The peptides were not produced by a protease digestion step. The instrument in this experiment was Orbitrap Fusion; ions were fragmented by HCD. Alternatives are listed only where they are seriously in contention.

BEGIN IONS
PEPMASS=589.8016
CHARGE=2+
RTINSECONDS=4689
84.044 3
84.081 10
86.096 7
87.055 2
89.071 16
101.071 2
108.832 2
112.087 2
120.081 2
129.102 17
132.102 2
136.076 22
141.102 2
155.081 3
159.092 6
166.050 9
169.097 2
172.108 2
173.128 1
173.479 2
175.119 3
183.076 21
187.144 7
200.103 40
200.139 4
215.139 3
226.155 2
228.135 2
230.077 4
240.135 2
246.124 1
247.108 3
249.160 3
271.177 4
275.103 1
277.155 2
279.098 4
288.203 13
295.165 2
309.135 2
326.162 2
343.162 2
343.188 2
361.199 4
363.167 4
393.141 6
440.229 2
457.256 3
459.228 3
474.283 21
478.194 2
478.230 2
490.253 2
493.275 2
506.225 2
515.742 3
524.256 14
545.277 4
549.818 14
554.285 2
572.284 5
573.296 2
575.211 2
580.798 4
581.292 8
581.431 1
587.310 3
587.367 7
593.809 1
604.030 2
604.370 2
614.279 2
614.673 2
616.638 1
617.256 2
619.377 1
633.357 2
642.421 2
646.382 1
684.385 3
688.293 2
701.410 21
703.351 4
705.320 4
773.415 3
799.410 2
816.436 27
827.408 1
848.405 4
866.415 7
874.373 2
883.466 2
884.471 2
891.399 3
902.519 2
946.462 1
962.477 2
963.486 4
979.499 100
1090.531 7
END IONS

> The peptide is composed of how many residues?
Number of residues: 9.

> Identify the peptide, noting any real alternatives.
AQYDNLWRL
P(correct): 99%
Competing matches: nothing close

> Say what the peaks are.
84.04: Q-NH3 immonium | 86.10: L/I immonium | 87.06: N immonium | 101.07: Q immonium | 112.09: R-NH3 immonium | 132.10: y1 | 136.08: Y immonium | 159.09: W immonium | 172.11: a2 | 183.08: b2-NH3 | 200.10: b2 | 200.14: NL-CO internal | 228.14: NL internal | 230.08: DN internal | 271.18: y2-NH3 | 279.10: YD internal | 288.20: y2 | 343.16: DNL internal | 343.19: WR internal | 363.17: b3 | 393.14: YDN internal | 457.26: y3-NH3 | 474.28: y3 | 478.19: b4 | 490.25: y7^2 | 506.23: YDNL internal | 515.74: b8-NH3^2 | 524.26: b8^2 | 545.28: y8-H2O^2 | 554.29: y8^2 | 575.21: b5-NH3 | 580.80: parent-H2O^2 | 581.29: parent-NH3^2 | 587.37: y4 | 684.39: y5-NH3 | 688.29: b6-NH3 | 701.41: y5 | 705.32: b6 | 799.41: y6-NH3 | 816.44: y6 | 874.37: b7-NH3 | 891.40: b7 | 962.48: y7-NH3 | 979.50: y7 | 1090.53: y8-NH3

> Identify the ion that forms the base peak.
Ion: y7. m/z: 979.499. Corresponds to the last 7 residues (YDNLWRL), charge 1+.

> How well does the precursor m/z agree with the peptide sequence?
Since the calculated m/z is 589.8013, the error works out to +0.5 ppm.